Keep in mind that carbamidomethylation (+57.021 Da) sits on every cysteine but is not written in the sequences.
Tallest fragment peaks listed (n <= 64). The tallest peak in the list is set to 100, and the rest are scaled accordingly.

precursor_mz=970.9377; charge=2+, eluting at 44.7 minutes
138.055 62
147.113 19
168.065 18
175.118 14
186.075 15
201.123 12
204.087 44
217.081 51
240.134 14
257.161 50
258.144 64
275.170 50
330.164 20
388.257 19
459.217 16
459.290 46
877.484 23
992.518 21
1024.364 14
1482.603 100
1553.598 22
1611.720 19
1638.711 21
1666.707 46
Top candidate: TDIETNCDDRFDALQK
Probability correct: 0.99
Chemical formula: C79H125N23O32S; Mass error: +1.4 ppm; Share of listed intensity explained: 75%; Precursor neutral mass: 1939.861 Da
Assignments: 147.113 y1; 275.170 y2; 388.257 y3; 459.290 y4; 877.484 y7; 992.518 y8; 1611.720 y13; 217.081 b2; 330.164 b3; 459.217 b4; 1482.603 b12; 1553.598 b13; 1666.707 b14; 257.161 y2-H2O; 258.144 y2-NH3; 1638.711 a14

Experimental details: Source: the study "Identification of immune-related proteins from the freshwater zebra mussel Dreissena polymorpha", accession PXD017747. The sample analysed here came from Dreissena polymorpha. Digestion: trypsin. The peptides were measured on Q Exactive HF.